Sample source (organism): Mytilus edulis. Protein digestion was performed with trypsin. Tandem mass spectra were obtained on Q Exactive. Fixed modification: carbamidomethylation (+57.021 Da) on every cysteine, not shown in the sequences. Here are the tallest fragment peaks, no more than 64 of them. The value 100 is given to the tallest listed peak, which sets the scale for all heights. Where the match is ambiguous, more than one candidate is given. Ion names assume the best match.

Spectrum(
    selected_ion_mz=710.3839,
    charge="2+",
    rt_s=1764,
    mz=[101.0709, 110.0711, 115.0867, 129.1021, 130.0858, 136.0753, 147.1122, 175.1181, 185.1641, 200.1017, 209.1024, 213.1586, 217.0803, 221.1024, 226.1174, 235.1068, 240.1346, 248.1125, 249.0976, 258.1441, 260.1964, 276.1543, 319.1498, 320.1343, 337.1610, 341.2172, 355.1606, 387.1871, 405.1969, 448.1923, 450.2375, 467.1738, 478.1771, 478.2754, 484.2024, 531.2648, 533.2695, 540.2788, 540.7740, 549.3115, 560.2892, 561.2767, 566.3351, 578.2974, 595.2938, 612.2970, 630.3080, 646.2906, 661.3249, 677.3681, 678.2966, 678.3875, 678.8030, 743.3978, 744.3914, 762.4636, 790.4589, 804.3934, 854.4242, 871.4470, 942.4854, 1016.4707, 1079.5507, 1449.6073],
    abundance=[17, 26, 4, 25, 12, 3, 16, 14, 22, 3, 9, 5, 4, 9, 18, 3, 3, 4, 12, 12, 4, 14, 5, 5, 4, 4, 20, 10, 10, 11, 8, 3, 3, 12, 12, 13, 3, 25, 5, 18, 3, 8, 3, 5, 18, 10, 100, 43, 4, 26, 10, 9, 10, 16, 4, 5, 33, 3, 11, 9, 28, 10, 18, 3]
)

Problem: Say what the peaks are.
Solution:
y1+ +K 147.1122
y2+ +E 276.1543
y3+ +E 405.1969
y5+ +PQ 630.3080
y6+ +I 743.3978
y7+ +Q 871.4470
y8+ +A 942.4854
y9+ +H 1079.5507
y9++ 540.2788
b2+ +LV 213.1586
b3+ +Q 341.2172
b4+ +H 478.2754
b5+ +A 549.3115
b6+ +Q 677.3681
b7+ +I 790.4589
y1-H2O+ 129.1021
y1-NH3+ 130.0858
y2-H2O+ 258.1441
y3-H2O+ 387.1871
y5-H2O+ 612.2970
y7-NH3+ 854.4242
y9-H2O++ 531.2648
y10-H2O++ 595.2938
a2+ 185.1641
a7+ 762.4636
internal AQ 200.1017
internal HA 209.1024
internal PQ 226.1174
internal QHA 337.1610
internal PQE 355.1606
internal PQEE 484.2024
Imm-Q 101.0709
Imm-H 110.0711

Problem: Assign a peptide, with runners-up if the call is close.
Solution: LVQHAQIPQEEK
Reliability: 99%
Other possibilities: none

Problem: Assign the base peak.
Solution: Identity of m/z 630.3080: y5+ - the last 5 residues (PQEEK), charge 1+.

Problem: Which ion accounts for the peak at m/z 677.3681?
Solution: Peak at m/z 677.3681, assigned b6+: the first 6 residues (LVQHAQ), charge 1+.